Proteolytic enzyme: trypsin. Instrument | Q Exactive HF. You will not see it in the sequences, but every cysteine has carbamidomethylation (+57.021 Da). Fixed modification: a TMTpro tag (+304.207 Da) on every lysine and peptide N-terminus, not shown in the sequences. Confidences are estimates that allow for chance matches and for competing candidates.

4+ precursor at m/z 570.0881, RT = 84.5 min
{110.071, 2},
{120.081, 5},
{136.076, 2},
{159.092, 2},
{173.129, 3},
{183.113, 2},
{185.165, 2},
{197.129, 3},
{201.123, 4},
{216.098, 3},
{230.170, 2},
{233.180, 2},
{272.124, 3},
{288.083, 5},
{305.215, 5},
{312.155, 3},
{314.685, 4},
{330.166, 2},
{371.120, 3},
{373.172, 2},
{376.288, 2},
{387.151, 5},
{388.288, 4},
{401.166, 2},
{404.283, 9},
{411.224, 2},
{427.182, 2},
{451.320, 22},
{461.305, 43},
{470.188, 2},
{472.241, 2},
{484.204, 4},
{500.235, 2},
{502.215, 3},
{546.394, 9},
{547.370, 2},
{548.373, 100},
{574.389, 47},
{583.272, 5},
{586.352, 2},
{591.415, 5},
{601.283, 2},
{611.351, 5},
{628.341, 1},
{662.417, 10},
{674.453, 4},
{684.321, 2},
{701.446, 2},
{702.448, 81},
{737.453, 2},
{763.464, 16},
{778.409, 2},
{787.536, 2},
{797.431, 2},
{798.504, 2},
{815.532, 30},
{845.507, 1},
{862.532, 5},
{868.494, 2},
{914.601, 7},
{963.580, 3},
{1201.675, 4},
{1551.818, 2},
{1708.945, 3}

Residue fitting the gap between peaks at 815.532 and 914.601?
The interval measures 99.069 and matches valine (V), residue mass 99.068.

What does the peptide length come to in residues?
The peptide has 16 residues.

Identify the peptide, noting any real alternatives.
VGIQIVGDDLTVTNPK (prob. 99%)

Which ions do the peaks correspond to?
- 548.373: y2
- 702.448: b4
- 574.389: b3
- 461.305: b2
- 815.532: b5
- 451.320: y1
- 763.464: y4
- 662.417: y3
- 546.394: a3
- 404.283: b1
- 914.601: b6
- 288.083: int(GDD)
- 387.151: int(VGDD)
- 305.215: cleaved tag
- 862.532: y5
- 201.123: int(TV)
- 674.453: a4
- 1201.675: b9
- 963.580: y6
- 272.124: int(VGD)
- 216.098: int(TN)
- 312.155: int(DLT-H2O)
- 173.129: int(TV-CO)
- 787.536: a5
- 183.113: int(TV-H2O)
- 798.504: b5-NH3
- 376.288: a1
- 401.166: int(GDDL)
- 330.166: int(DLT)
- 845.507: y5-NH3

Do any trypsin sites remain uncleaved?
Zero missed sites.